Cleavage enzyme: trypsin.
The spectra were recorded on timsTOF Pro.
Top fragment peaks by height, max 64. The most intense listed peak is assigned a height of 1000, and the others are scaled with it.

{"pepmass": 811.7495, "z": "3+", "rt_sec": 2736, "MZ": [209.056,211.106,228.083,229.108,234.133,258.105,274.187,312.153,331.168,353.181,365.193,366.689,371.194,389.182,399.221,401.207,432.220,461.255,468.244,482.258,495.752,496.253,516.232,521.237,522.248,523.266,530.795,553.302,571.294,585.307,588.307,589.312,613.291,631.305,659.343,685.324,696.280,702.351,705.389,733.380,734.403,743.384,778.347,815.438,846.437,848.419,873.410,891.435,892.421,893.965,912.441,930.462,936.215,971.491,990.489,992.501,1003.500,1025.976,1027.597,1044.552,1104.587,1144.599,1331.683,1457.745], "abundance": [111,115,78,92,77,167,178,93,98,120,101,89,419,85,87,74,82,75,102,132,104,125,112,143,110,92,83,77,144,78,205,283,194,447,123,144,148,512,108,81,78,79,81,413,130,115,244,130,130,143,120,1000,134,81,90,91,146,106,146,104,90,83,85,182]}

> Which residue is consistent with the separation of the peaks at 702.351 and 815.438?
A difference of 113.087 is observed; it matches leucine or isoleucine (L/I), residue mass 113.084.

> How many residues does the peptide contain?
Residues: 21.

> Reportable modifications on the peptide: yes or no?
No, none.

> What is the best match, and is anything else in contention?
{"QEIPYPYVLDATIDLNQADVR": "high, 99%"}

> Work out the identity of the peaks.
m/z 258.11: b2+
m/z 274.19: y2+
m/z 353.18: b3-H2O+
m/z 371.19: b3+
m/z 399.22: y7-H2O++
m/z 468.24: b4+
m/z 521.24: internal-PYPY
m/z 588.31: y5+
m/z 613.29: b5-H2O+
m/z 631.31: b5+
m/z 659.34: internal-PYVLDA
m/z 685.32: y6-NH3+
m/z 702.35: y6+
m/z 815.44: y7+
m/z 873.41: b7-H2O+
m/z 891.44: b7+
m/z 912.44: y8-H2O+
m/z 930.46: y8+
m/z 990.49: b8+
m/z 1144.60: y10+

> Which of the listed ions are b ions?
b2, b3, b4, b5, b7 and b8.

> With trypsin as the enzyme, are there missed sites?
No site was missed.

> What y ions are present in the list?
y2, y5, y6, y7, y8 and y10.

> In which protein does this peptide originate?
AMP nucleosidase (amn, A0A0H3C461), residues 116 to 136.